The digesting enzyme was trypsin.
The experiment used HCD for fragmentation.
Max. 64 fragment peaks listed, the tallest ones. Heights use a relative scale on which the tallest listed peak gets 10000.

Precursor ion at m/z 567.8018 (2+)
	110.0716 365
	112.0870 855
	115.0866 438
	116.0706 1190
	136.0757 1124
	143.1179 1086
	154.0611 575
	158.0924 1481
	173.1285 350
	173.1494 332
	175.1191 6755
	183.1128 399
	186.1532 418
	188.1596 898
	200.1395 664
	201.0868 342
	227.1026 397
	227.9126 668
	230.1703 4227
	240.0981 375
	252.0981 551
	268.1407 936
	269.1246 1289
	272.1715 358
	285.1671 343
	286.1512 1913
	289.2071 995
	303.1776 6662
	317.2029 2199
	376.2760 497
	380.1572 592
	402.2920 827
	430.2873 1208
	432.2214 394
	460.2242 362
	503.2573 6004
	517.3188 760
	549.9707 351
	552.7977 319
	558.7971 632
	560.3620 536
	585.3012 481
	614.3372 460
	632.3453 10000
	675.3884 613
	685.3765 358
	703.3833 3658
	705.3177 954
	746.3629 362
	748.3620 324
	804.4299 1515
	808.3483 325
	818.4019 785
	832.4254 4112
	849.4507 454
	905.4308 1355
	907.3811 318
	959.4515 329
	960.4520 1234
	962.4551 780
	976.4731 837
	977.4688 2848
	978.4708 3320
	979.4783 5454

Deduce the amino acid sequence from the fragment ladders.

In neutral form, the 2+ precursor at m/z 567.8018 has a mass of 1133.589 Da.

y ions in order from the C-terminus, measured from water plus a proton (19.018):
y1 175.1191: +156.1013 = R
y2 303.1776: +128.0585 = Q
y3 432.2214: +129.0438 = E
y4 503.2573: +71.0359 = A
y6 705.3177: +202.0604 = perhaps A + M, or D + S (order unknown)
y7 818.4019: +113.0842 = L/I
Subtract the last y ion from the whole peptide (MH+): 316.19 = S with the terminal +229.16

b fragments, read from the N-terminus, starting with one proton (1.007):
b1 317.2029: +316.1956 = S with the terminal +229.16
b2 430.2873: +113.0844 = L/I
b3 517.3188: +87.0315 = S
b4 632.3453: +115.0265 = D
b5 703.3833: +71.0380 = A
b6 832.4254: +129.0421 = E
Delta mass, final b ion to full peptide (MH+ minus water): 284.16 = perhaps Q + R (order unknown)

So the match is (tmt)-SISDAEQR, and its mass works out to 1133.588 Da. Caveat: nothing in these steps tells L from I.

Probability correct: 0.99
Peak labels:
  175.12 y1
  303.18 y2
  432.22 y3
  503.26 y4
  705.32 y6
  818.40 y7
  317.20 b1
  430.29 b2
  517.32 b3
  632.35 b4
  703.38 b5
  832.43 b6
  158.09 y1-NH3
  285.17 y2-H2O
  286.15 y2-NH3
  614.34 b4-H2O
  685.38 b5-H2O
  289.21 a1
  402.29 a2
  675.39 a5
  804.43 a6
  558.80 p-H2O(2+)
  201.09 int. AE
  112.09 Imm-R-NH3
  230.17 intact tag